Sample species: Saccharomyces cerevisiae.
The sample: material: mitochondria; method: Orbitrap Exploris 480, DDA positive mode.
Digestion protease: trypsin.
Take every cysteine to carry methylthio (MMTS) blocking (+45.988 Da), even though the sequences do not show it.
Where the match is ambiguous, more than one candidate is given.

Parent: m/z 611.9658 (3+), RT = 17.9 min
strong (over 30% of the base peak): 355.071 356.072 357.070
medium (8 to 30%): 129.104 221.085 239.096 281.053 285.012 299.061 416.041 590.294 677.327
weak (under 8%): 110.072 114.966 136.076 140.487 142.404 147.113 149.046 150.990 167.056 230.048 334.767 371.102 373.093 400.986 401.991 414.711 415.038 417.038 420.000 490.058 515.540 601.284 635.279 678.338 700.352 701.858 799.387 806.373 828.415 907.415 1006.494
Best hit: KEEDVVQVTESPSSGSR
Confidence in the match: 90%
Alternative assignments: n/a
Precursor mass error: +0.2 ppm
Backbone bonds with an ion: 7 of 16
Protein: Proline-specific permease (PUT4, P15380)
Protein's organism: Saccharomyces cerevisiae
Measured neutral mass: 1832.876 Da
Marked peaks:
- y_6, 590.294
- y_7, 677.327
- y_8, 806.373
- y_9, 907.415
- y_10, 1006.494
- b_5, 601.284
- b_6, 700.352
- b_7, 828.415
- b_7^2, 414.711